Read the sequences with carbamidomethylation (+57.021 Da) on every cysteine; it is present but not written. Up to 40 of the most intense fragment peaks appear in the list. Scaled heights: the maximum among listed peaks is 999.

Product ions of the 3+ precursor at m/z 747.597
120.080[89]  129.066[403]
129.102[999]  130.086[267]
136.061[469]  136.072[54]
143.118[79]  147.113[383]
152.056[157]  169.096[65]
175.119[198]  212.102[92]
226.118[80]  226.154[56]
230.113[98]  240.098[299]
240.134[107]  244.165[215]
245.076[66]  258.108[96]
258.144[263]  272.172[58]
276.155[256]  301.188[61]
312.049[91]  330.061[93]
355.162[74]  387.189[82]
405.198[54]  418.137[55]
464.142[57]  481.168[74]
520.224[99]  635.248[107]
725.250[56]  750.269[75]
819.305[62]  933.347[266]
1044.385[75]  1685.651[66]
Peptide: EQGS[Phospho]DEDKLQNS[Phospho]DDDEEK (99%)
Modifications: phosphorylation on S4 and phosphorylation on S12 | Calculated monoisotopic mass: 2239.7679 Da | Explained intensity: 53% | Backbone bonds with an ion: 6 of 17 | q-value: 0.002 | From protein: RNA polymerase-associated protein LEO1 (Leo1, Q5XJE5) | Organism: Mus musculus | Stretches of unproven order: E1-Q2, G3-D13
Fragment matches: 129.102 is y1-H2O; 130.086 is y1-NH3; 147.113 is y1; 230.113 is a2; 240.098 is b2-H2O; 258.108 is b2; 258.144 is y2-H2O; 276.155 is y2; 387.189 is y3-H2O; 405.198 is y3; 520.224 is y4; 635.248 is y5; 819.305 is y7-H3PO4; 933.347 is y8-H3PO4

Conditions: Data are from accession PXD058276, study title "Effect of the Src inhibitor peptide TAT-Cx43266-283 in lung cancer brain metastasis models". Biological source: Mus musculus. Sample conditions: extract: phosphopeptides (titanium dioxide enrichment). Digest: trypsin. Mass spectrometer: Q Exactive.